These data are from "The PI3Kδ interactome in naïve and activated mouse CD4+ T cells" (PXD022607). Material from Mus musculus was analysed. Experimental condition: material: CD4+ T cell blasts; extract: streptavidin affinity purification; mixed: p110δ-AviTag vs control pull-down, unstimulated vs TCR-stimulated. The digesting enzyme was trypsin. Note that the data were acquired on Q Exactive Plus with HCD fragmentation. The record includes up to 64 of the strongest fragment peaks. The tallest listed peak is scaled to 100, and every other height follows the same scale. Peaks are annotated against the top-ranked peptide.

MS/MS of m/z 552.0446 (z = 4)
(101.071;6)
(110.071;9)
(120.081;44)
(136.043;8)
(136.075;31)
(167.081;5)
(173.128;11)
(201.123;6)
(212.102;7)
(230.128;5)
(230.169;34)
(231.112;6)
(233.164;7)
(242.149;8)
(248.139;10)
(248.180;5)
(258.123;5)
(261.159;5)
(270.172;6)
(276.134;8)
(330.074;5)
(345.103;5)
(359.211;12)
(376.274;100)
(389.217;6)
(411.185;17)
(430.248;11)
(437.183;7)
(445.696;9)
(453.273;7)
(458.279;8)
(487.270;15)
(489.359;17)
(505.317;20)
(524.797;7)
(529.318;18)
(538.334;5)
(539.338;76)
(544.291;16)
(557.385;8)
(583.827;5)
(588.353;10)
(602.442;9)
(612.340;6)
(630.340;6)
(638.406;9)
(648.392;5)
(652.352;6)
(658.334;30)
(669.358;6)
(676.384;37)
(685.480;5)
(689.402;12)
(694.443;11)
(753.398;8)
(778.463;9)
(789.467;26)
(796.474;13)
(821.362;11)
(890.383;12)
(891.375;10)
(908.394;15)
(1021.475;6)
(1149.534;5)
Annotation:
- 376.274: y1 +K[+229.1629]
- 539.338: y2 +Y
- 270.172: y2^2
- 638.406: y3 +V
- 796.474: y5 +GT
- 359.211: b1 +[+229.1629]-E
- 430.248: b2 +A
- 487.270: b3 +G
- 544.291: b4 +G
- 658.334: b5 +N
- 821.362: b6 +M[+31.9898]
- 908.394: b7 +S
- 1021.475: b8 +I
- 1149.534: b9 +Q
- 778.463: y5-18
- 890.383: b7-18
- 891.375: b7-17
- 630.340: a5
- 173.128: internal SI-28
- 201.123: internal SI
- 233.164: internal FL-28
- 242.149: internal IQ
- 248.139: internal QF-28
- 261.159: internal FL
- 276.134: internal QF
- 389.217: internal IQF
- 101.071: imm. Q
- 120.081: imm. F
- 136.075: imm. Y
- 230.169: cleaved tag
Putative peptide: [+229.1629]-EAGGNM[+31.9898]SIQFLGTVYK[+229.1629]
ID confidence: fairly confident
Runners-up: none
Modifications: a TMT 6/10/11-plex tag on the N-terminus, dioxidation on M6 and a TMT 6/10/11-plex tag on K16
Monoisotopic mass: 2204.1553 Da
Matched intensity: 62%
Bond coverage: 13 of 15
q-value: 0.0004
Protein's organism: Mus musculus
Measured neutral mass: 2204.149 Da
Stretches of unproven order: F10-L11, G12-T13